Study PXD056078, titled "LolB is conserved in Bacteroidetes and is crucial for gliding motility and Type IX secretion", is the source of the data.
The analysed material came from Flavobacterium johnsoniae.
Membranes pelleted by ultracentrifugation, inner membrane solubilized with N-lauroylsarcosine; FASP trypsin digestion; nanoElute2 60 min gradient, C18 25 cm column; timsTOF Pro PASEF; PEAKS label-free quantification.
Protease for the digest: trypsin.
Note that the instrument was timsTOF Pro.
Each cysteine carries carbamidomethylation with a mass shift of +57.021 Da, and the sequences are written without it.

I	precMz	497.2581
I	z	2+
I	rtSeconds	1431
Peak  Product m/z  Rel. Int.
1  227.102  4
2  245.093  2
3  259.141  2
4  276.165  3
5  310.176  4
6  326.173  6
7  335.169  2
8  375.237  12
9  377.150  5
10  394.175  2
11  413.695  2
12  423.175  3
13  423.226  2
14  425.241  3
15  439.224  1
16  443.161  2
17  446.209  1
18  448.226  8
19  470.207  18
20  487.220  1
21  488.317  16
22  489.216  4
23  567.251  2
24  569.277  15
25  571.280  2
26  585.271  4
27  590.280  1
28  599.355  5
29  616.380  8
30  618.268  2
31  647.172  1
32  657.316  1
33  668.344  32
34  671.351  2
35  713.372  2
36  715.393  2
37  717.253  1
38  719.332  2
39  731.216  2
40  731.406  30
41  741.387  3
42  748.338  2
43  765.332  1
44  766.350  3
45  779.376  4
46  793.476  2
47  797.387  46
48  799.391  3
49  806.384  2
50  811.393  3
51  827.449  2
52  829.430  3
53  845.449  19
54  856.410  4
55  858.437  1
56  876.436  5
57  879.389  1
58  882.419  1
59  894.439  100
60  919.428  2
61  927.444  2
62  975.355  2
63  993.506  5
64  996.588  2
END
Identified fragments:
310.176 y2
470.207 y3
569.277 y4
668.344 y5
797.387 y6
894.439 y7
326.173 b3
425.241 b4
779.376 y6-H2O
876.436 y7-H2O
993.506 parent
227.102 internal-PE
585.271 internal-PEVVC
748.338 internal-PEVVCY
Candidate: VPEVVCYK [99%]
Formula: C45H72N10O13S
Theoretical neutral mass: 992.5001 Da
Precursor error: +1.6 ppm
Explained intensity: 57%
Bonds covered: 6 of 7
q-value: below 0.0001
Order not shown by the fragments: Y7-K8
Probably mixed in: FNDQLVTR [z=2] - y2 276.165, y3 375.237, y4 488.317, y5 616.380, y6 731.406, y7 845.449